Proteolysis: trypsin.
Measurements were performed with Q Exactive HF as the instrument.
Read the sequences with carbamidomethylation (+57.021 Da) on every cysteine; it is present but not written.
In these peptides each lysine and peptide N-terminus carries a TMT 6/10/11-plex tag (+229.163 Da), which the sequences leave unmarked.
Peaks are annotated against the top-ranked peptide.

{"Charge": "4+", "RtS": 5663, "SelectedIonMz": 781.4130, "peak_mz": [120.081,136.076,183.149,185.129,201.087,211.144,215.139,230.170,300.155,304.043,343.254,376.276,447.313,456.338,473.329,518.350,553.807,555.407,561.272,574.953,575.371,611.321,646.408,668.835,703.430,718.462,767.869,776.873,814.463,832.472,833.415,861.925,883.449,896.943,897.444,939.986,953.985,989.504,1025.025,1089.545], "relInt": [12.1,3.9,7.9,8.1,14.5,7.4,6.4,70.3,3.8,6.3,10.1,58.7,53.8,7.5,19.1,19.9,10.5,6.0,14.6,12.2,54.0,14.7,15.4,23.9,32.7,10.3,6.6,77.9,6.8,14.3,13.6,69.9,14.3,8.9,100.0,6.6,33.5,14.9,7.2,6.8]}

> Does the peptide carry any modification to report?
No reportable modification.

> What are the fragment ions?
| m/z | ion |
|---|---|
| 376.276 | y1 |
| 447.313 | y2 |
| 518.350 | y3 |
| 575.371 | y4 |
| 646.408 | y5 |
| 703.430 | y6 |
| 832.472 | y7 |
| 561.272 | b3 |
| 553.807 | b6^2 |
| 611.321 | b7^2 |
| 668.835 | b8^2 |
| 776.873 | b10^2 |
| 833.415 | b11^2 |
| 861.925 | b12^2 |
| 897.444 | b13^2 |
| 953.985 | b14^2 |
| 989.504 | b15^2 |
| 1025.025 | b16^2 |
| 1089.545 | b17^2 |
| 814.463 | y7-18 |
| 767.869 | b10-18^2 |
| 185.129 | AL internal |
| 201.087 | AE internal |
| 300.155 | IEG internal |
| 230.170 | cleaved tag |

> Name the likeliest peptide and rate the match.
1. SEDSTKDDTDLGALAAEIEGAGAAK, 99%

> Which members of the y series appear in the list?
y1, y2, y3, y4, y5, y6 and y7.